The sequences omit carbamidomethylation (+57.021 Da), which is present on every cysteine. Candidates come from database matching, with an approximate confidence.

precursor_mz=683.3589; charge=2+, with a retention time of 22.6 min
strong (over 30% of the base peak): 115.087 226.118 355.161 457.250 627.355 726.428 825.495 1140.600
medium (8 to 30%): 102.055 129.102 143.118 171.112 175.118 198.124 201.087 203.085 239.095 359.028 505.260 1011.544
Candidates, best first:
1. PQEGEVVAVGPGAR [very high, 99%]
Formula: C58H96N18O20
Monoisotopic mass: 1364.7048 Da
Precursor mass error: -1.2 ppm
Bonds covered: 7 of 13
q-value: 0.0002
Source protein: Co-chaperonin GroES (groES, B8H164)
Location: 35-48
Protein's organism: Caulobacter vibrioides
Observed mass: 1364.703 Da
Order taken from the database: P1-Q2, G4-E5, A8-V9, G10-A13
Fragment assignments: 102.055 = immonium E, 143.118 = int VA-CO, 171.112 = int VA, 175.118 = y1, 198.124 = a2, 226.118 = b2, 355.161 = b3, 457.250 = y5, 627.355 = y7, 726.428 = y8, 825.495 = y9, 1011.544 = y11, 1140.600 = y12

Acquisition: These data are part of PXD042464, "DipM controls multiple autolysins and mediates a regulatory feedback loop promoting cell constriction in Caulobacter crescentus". Sample from Caulobacter vibrioides. Conditions of this sample: strain: NA1000 derivative; material: cells; extract: anti-FLAG co-immunoprecipitation after formaldehyde crosslinking. Proteolysis: trypsin. Acquisition: HCD on Q Exactive Plus.